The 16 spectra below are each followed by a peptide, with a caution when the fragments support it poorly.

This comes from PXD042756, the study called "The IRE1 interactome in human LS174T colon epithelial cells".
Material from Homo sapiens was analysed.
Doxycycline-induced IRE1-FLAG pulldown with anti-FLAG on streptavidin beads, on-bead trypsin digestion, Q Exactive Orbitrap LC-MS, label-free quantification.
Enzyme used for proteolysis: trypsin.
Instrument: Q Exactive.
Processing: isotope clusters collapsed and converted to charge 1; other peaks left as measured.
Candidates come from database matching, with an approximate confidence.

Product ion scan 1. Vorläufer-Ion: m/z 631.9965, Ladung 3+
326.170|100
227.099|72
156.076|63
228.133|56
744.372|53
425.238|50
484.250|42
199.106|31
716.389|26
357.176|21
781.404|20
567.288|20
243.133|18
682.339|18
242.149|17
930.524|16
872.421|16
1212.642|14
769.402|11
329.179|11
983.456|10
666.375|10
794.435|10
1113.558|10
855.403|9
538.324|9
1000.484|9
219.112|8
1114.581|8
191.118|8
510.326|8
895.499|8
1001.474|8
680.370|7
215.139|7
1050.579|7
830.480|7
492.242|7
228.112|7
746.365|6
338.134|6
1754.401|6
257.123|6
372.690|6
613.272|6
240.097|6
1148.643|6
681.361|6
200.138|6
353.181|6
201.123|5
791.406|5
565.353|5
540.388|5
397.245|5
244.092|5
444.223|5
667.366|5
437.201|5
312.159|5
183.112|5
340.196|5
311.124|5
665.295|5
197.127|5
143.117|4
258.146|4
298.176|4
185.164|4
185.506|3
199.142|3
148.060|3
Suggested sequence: GGLEPEVVLQQLM[Oxidation]SGLAH, secure, 99%
Explained peaks:
y1: 156.076
a3: 200.138
b3: 228.133
internal GLA: 242.149
internal SGL: 258.146
internal PEV: 326.170
a4: 329.179
y3: 340.196
b4: 357.176
y7(2+): 372.690
internal PEVV: 425.238
y5: 484.250
internal PEVVL: 538.324
y6-64: 567.288
y6-18: 613.272
y7-64: 680.370
b7: 682.339
y7: 744.372
y14(2+): 769.402
b8: 781.404
y8-17: 855.403
y8: 872.421
y9-17: 983.456
y9: 1000.484
y10: 1113.558
y11-64: 1148.643
y11: 1212.642

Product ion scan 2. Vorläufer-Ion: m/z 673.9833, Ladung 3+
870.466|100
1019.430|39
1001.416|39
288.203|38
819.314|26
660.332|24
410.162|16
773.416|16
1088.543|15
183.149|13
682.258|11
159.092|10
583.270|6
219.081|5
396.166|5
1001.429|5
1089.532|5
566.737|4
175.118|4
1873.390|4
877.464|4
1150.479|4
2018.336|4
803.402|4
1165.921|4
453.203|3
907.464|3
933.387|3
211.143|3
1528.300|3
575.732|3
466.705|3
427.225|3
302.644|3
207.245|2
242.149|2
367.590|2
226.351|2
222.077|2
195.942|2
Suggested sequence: DNWHEHISMPLQT[Formyl]DLR, probable, 85% / another sequence or form, outside chance, 15%
Explained peaks:
W immonium: 159.092
y1: 175.118
internal PL-28: 183.149
internal PL: 211.143
internal SM: 219.081
internal LQ: 242.149
y2: 288.203
b6(2+): 410.162
y7-17(2+): 427.225
b7(2+): 466.705
b9-18(2+): 566.737
internal PLQT[Formyl]D: 583.270
y5: 660.332
b5: 682.258
y6: 773.416
b6: 819.314
y7: 870.466
b8-18: 1001.429
b8: 1019.430
y9: 1088.543
b9: 1150.479

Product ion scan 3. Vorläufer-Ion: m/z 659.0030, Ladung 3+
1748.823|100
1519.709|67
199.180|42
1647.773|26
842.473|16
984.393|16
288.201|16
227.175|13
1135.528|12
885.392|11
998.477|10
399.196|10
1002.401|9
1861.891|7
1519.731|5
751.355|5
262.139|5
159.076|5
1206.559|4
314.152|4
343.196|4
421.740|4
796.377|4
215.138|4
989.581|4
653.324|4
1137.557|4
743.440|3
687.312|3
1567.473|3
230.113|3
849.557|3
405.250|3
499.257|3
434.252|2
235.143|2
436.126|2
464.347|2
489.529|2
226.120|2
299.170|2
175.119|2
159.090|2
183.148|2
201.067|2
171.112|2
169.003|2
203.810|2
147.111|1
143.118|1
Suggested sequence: ILTGAPCLAHLEEEVHDK, secure, 99%
Explained peaks:
y1: 147.111
internal TG: 159.076
a2: 199.180
internal PC: 201.067
internal LT: 215.138
internal GAP: 226.120
b2: 227.175
internal TGA: 230.113
y2: 262.139
internal PCL: 314.152
internal LTGA: 343.196
y3: 399.196
parent-17(3+): 653.324
y13-18(2+): 751.355
y7: 885.392
y8: 998.477
y9: 1135.528
y10: 1206.559
y13: 1519.731
y15: 1647.773
y16: 1748.823
y17: 1861.891

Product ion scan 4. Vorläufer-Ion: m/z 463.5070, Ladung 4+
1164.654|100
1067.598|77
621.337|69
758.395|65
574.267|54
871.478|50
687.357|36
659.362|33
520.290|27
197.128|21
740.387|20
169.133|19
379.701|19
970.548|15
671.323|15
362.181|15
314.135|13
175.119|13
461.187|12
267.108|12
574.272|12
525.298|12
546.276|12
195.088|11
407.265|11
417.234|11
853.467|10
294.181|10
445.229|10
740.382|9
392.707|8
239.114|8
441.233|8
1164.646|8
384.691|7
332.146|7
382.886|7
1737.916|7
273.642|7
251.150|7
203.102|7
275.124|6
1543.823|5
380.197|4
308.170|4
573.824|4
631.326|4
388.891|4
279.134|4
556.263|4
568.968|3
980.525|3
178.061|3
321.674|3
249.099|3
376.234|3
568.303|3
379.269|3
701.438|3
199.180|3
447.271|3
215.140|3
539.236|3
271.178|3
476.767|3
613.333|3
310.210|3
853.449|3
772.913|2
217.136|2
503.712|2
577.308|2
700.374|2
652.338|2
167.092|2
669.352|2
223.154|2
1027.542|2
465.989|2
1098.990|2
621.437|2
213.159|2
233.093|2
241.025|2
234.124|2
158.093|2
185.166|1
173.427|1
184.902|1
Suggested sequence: IGHHELPPVLHTTMLR, secure, 99%
Explained peaks:
y1-17: 158.093
internal GH-28: 167.092
internal PV-28: 169.133
y1: 175.119
internal VL-28: 185.166
internal GH: 195.088
internal PV: 197.128
internal TT: 203.102
internal VL: 213.159
internal LH-28: 223.154
internal TM: 233.093
internal HT: 239.114
internal HE-18: 249.099
internal LH: 251.150
internal HE: 267.108
y2-17: 271.178
internal HH: 275.124
internal PPV: 294.181
b3: 308.170
internal PVL: 310.210
internal GHH: 332.146
y6(2+): 379.701
y10(3+): 388.891
b7(2+): 392.707
internal LPPV: 407.265
a4: 417.234
b8(2+): 441.233
b4: 445.229
internal PVLH: 447.271
internal GHHE: 461.187
y4: 520.290
y9-18(2+): 525.298
a5: 546.276
b5-18: 556.263
y10-18(2+): 573.824
b5: 574.272
y5: 621.337
a6: 659.362
b6: 687.357
y6-18: 740.387
y6: 758.395
y7-18: 853.467
y7: 871.478
y8: 970.548
b9: 980.525
y9: 1067.598
y10: 1164.654
y13: 1543.823
y15: 1737.916

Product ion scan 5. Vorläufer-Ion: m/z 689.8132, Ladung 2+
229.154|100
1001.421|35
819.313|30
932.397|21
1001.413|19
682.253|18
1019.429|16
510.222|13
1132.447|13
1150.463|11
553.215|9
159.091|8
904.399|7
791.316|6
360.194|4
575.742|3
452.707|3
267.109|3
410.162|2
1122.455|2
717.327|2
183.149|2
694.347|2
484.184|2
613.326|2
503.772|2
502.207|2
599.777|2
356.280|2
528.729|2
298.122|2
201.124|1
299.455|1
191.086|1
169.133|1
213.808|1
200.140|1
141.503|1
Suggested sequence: DNWHEHISMPL, secure, 99%
Explained peaks:
W immonium: 159.091
internal IS: 201.124
y2: 229.154
internal HE: 267.109
y3: 360.194
b6(2+): 410.162
b8(2+): 510.222
b4: 553.215
b9(2+): 575.742
b5: 682.253
a6: 791.316
b6: 819.313
a7: 904.399
b7: 932.397
b8-18: 1001.421
b8: 1019.429
b9-18: 1132.447
b9: 1150.463

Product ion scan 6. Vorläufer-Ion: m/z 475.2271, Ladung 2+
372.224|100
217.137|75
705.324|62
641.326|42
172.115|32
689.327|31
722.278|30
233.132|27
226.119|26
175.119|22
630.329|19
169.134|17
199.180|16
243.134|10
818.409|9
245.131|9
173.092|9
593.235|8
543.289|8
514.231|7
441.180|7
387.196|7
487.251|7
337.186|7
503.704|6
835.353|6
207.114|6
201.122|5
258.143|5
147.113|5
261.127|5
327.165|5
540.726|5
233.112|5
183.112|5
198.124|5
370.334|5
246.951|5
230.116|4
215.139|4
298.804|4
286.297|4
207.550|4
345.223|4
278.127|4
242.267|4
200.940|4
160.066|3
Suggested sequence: MIAM[Oxidation]DPQK, probable, 95%
Explained peaks:
y1: 147.113
a2: 217.137
b2: 245.131
y2-17: 258.143
y3: 372.224
y4: 487.251
b5-64: 514.231
y6-64: 641.326
y6: 705.324
y7: 818.409

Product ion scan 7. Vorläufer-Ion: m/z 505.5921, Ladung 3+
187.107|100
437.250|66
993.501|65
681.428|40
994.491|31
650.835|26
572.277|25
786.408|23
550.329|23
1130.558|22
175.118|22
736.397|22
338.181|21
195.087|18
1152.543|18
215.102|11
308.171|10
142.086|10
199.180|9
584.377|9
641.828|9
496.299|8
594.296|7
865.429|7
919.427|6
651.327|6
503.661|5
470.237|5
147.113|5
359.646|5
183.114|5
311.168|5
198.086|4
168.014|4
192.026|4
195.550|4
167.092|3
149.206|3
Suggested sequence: DVLGHGAEGT[Formyl]IVYR, probable, 85% / another sequence or form, outside chance, 15%
Explained peaks:
internal GH-28: 167.092
y1: 175.118
a2: 187.107
internal GH: 195.087
b2: 215.102
internal LGH: 308.171
y2: 338.181
y3: 437.250
y4: 550.329
y11(2+): 594.296
y12-18(2+): 641.828
y12(2+): 650.835
y6: 736.397
y7: 865.429
y9: 993.501
y10: 1130.558

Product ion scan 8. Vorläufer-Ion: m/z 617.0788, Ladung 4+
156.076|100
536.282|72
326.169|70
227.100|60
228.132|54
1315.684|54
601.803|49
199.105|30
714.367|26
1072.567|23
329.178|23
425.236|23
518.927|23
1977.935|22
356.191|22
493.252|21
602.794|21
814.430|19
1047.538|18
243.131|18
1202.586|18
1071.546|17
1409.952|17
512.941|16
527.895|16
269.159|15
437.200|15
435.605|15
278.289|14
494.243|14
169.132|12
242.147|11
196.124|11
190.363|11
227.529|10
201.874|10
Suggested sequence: GGLEPEVVLQQLMSGLAHLHSLH, probable, 90%
Explained peaks:
y1: 156.076
internal EP-28: 199.105
internal EP: 227.100
b3: 228.132
internal LQ: 242.147
internal LE: 243.131
y2: 269.159
internal PEV: 326.169
internal SGLA: 329.178
y3: 356.191
internal PEVV: 425.236
y4: 493.252
y10(2+): 536.282
y11(2+): 601.803
y7: 814.430
y10: 1071.546
y11: 1202.586
y12: 1315.684

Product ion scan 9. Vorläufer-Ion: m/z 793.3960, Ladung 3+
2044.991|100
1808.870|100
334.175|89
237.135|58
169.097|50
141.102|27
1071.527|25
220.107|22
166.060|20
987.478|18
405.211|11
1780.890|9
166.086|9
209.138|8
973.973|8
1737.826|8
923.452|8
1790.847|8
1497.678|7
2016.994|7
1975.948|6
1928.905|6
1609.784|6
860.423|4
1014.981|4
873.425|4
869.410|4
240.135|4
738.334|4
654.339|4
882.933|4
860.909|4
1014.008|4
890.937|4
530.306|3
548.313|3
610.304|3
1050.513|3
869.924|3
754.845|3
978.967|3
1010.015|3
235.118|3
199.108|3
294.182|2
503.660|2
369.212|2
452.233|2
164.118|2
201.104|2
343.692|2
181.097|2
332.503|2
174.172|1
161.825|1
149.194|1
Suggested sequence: VHPTLGSGTAETRPPENTQAPAF, probable, 90%
Explained peaks:
internal AP-28: 141.102
y1: 166.086
internal AP: 169.097
internal PT-18: 181.097
internal PT: 199.108
a2: 209.138
internal HP: 235.118
b2: 237.135
internal APA: 240.135
y3: 334.175
internal PTLG: 369.212
y4: 405.211
b10-18(2+): 452.233
b5-18: 530.306
b5: 548.313
b13(2+): 654.339
b18(2+): 923.452
b19-17(2+): 978.967
b19(2+): 987.478
b20-18(2+): 1014.008
b11: 1050.513
y10: 1071.527
a20: 2016.994
b20: 2044.991

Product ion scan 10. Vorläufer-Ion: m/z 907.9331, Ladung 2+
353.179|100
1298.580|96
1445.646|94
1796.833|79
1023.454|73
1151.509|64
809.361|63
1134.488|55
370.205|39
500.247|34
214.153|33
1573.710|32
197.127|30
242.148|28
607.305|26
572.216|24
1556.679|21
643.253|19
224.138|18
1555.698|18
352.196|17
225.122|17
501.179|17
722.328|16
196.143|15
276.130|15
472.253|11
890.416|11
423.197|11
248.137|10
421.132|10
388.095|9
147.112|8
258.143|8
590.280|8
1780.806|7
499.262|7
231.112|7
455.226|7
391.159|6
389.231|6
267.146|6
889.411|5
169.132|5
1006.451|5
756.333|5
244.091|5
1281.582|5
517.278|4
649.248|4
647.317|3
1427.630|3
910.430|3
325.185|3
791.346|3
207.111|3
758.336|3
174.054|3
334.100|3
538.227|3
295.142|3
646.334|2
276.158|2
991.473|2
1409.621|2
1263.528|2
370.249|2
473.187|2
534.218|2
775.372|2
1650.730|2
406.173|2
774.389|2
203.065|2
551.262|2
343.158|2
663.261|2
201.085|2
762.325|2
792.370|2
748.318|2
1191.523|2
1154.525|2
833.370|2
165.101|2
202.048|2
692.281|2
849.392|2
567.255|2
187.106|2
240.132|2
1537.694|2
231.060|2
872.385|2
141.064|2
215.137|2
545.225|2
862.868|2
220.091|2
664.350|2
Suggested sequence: QLQFFQDVSDW[Dioxidation]LEK, probable, 90%
Explained peaks:
y1: 147.112
internal VS: 187.106
internal SD: 203.065
a2: 214.153
b2-18: 224.138
b2-17: 225.122
b2: 242.148
internal QD: 244.091
internal QF-28: 248.137
y2-18: 258.143
internal FF-28: 267.146
internal QF: 276.130
y2: 276.158
internal FF: 295.142
internal DW[Dioxidation]: 334.100
internal QDV: 343.158
b3-18: 352.196
b3-17: 353.179
b3: 370.205
y3: 389.231
internal FQD: 391.159
internal SDW[Dioxidation]: 421.132
internal QFF: 423.197
b4-18: 499.262
b4-17: 500.247
b4: 517.278
internal SDW[Dioxidation]L: 534.218
internal FFQD: 538.227
y9-18(2+): 567.255
y4-17: 590.280
y4: 607.305
b5-18: 646.334
b5-17: 647.317
b5: 664.350
y5: 722.328
b6-18: 774.389
b6-17: 775.372
y6-18: 791.346
y6: 809.361
b7-18: 889.411
y7-18: 890.416
y8: 1023.454
y9-17: 1134.488
y9: 1151.509
b10-17: 1191.523
y10: 1298.580
y11-18: 1427.630
y11: 1445.646
y12-18: 1555.698
y12-17: 1556.679
y12: 1573.710
b13-18: 1650.730

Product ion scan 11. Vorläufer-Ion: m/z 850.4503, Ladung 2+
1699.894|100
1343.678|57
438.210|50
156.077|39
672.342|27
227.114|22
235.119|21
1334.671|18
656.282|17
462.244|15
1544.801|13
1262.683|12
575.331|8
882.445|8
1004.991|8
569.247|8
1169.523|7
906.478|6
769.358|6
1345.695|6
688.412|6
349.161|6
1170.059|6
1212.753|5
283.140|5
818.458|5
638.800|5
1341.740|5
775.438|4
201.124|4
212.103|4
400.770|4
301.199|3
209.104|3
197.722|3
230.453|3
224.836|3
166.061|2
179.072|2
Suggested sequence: DLKPHNILISMPNAH, secure, 99%
Explained peaks:
y1: 156.077
a2: 201.124
y2-18: 209.104
internal PN: 212.103
y2: 227.114
internal PH: 235.119
internal PNA: 283.140
internal PHN: 349.161
y4: 438.210
internal PHNI: 462.244
y5: 569.247
internal PHNIL: 575.331
y6: 656.282
y12(2+): 672.342
internal PHNILI: 688.412
y7: 769.358
b7: 818.458
y8: 882.445
b11: 1262.683
b12-18: 1341.740
y12: 1343.678
b14: 1544.801
parent: 1699.894

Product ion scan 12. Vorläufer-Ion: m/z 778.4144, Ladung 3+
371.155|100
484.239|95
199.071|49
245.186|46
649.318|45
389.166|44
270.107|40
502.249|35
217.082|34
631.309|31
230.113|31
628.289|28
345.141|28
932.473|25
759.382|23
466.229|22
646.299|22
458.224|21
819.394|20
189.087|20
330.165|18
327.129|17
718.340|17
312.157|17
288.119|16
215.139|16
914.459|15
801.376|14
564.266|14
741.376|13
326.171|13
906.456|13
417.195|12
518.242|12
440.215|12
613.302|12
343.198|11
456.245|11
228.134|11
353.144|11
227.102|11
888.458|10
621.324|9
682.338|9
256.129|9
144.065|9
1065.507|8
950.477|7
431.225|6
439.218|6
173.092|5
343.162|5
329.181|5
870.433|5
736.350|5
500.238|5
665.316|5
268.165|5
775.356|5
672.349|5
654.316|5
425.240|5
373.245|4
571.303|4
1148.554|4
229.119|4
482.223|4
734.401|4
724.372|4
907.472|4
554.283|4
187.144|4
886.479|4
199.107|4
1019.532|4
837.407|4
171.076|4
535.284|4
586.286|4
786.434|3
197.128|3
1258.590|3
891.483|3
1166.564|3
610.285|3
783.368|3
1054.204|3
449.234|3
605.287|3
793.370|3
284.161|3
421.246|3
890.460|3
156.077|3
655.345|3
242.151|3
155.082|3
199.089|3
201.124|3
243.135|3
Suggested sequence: DTATLFSTLDTQLLMTLYVGK at M+2, secure, 99%
Explained peaks:
internal TA-18: 155.082
internal TA: 173.092
internal TL-28: 187.144
a2: 189.087
internal TL-18: 197.128
b2-18: 199.071
internal LD-28: 201.124
internal TL: 215.139
b2: 217.082
internal LD: 229.119
internal TQ: 230.113
internal QL: 242.151
b3-18: 270.107
b3: 288.119
internal TLD-18: 312.157
internal DTQ-18: 327.129
internal TLD: 330.165
internal TQL: 343.198
internal DTQ: 345.141
b4-18: 371.155
b4: 389.166
internal STLD: 417.195
y4-17: 449.234
internal LDTQ: 458.224
b5-18: 484.239
b5: 502.249
a6: 621.324
b6-18: 631.309
b6: 649.318
b7-18: 718.340
b7: 736.350
b8-18: 819.394
b9-18: 932.473
b9: 950.477
b10: 1065.507
b11-18: 1148.554
b11: 1166.564

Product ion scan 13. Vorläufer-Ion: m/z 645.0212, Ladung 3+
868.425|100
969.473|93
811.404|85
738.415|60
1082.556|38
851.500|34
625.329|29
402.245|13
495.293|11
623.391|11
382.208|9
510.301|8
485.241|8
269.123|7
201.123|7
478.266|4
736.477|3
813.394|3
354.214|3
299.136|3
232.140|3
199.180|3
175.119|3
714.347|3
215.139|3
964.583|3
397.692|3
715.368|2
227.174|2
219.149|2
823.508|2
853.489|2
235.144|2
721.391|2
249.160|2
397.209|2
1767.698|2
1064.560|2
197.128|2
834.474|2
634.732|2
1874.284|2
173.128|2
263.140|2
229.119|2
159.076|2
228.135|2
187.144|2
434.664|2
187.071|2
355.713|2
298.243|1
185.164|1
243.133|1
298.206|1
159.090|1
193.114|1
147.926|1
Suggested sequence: DLKPGNILITGPD[Dehydrated]SQGLGR, favoured, 75% / DLKPGNILITGPDS[Dehydrated]QGLGR, outside chance, 10% / another sequence or form, outside chance, 15%
The fragments leave the site open.
Explained peaks (first sequence):
internal TG: 159.076
y1: 175.119
internal IT-28: 187.144
y4-17(2+): 193.114
internal IT-18: 197.128
internal IL-28: 199.180
a2: 201.123
internal IT: 215.139
internal IL: 227.174
internal NI: 228.135
b2: 229.119
y2: 232.140
internal PGN: 269.123
internal PGNI: 382.208
y8-17(2+): 397.692
y4: 402.245
y10(2+): 485.241
internal PGNIL: 495.293
b6: 625.329
y7: 714.347
b7-17: 721.391
b7: 738.415
y8: 811.404
b8-17: 834.474
b8: 851.500
y9: 868.425
b9: 964.583
y10: 969.473
y11: 1082.556

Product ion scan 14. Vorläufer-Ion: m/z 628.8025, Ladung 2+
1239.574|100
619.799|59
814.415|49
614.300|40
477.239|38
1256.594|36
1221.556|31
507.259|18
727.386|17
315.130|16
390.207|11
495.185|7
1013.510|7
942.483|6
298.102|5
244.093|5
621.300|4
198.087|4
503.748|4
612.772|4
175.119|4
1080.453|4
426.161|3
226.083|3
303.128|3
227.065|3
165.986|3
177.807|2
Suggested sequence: QDAQSLHSGASR, secure, 99%
Explained peaks:
y1: 175.119
b2-18: 226.083
b2-17: 227.065
b2: 244.093
b3-17: 298.102
internal SGAS: 303.128
b3: 315.130
y4: 390.207
b4-17: 426.161
y5: 477.239
y10(2+): 507.259
y6: 614.300
parent-18(2+): 619.799
y7: 727.386
y8: 814.415
y10: 1013.510
parent: 1256.594

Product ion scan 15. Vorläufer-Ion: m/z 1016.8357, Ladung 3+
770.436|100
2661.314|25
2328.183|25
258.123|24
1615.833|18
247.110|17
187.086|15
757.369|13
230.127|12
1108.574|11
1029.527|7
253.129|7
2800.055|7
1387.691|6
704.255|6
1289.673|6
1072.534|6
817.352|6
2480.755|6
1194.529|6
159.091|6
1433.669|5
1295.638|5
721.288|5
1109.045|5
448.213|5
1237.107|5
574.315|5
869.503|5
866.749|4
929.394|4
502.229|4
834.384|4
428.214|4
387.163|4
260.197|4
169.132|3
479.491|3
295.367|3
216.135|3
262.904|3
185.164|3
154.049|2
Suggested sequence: AWEGNYLASKPDTPQTS[Formyl]GTFVPVANELK, outside chance, 25% / AWEGNYLASKPDTPQTSGT[Formyl]FVPVANELK, outside chance, 15% / another sequence or form, uncertain, 60%
The fragments leave the site open.
Explained peaks (first sequence):
W immonium: 159.091
internal SK: 216.135
a2: 230.127
b2: 258.123
y2: 260.197
b3: 387.163
internal SKPD: 428.214
internal GNYL: 448.213
y5: 574.315
b6-17: 704.255
b6: 721.288
y7: 770.436
b7-17: 817.352
b7: 834.384
y8: 869.503
y20(2+): 1072.534
y23-18(2+): 1237.107
y12: 1289.673
y26-17(2+): 1387.691
b13: 1433.669
y15: 1615.833
y22: 2328.183

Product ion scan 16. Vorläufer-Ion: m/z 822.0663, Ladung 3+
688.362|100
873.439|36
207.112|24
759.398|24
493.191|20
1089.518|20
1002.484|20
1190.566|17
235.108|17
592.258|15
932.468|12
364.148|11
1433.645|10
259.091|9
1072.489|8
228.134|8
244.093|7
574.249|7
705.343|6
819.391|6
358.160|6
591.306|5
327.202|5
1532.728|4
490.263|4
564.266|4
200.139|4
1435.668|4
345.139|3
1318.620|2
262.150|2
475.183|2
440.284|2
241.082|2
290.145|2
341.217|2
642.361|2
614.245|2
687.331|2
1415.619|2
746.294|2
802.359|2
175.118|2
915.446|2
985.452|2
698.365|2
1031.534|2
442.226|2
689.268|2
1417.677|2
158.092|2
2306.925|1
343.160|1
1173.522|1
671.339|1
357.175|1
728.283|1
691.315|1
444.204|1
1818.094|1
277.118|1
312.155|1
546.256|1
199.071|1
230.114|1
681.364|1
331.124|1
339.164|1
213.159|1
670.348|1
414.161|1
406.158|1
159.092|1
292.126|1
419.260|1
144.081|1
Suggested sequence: SFEEVINLVDQTSENAPTTVS[Formyl]R, uncertain, 55% / SFEEVINLVDQTSENAPTT[Formyl]VSR, outside chance, 30%
The fragments leave the site open.
Explained peaks (first sequence):
y1-17: 158.092
y1: 175.118
internal IN-28: 200.139
a2: 207.112
internal VI: 213.159
internal IN: 228.134
internal QT: 230.114
b2: 235.108
internal EE-18: 241.082
internal DQ: 244.093
internal EE: 259.091
internal FE: 277.118
y2: 290.145
internal VIN: 327.202
internal SEN: 331.124
internal INL: 341.217
internal VDQ: 343.160
internal DQT: 345.139
internal EEV: 358.160
b3: 364.148
internal FEE: 406.158
internal VINL: 440.284
internal NLVD: 442.226
b4-18: 475.183
y4: 490.263
b4: 493.191
a5: 564.266
b5-18: 574.249
y5: 591.306
b5: 592.258
y6-18: 670.348
y6-17: 671.339
b6-18: 687.331
y6: 688.362
b6: 705.343
y7: 759.398
b7-17: 802.359
b7: 819.391
y8: 873.439
b8-17: 915.446
b8: 932.468
y9-17: 985.452
y9: 1002.484
b9: 1031.534
y10-17: 1072.489
y10: 1089.518
y11-17: 1173.522
y11: 1190.566
y12: 1318.620
y13-18: 1415.619
y13: 1433.645
y14: 1532.728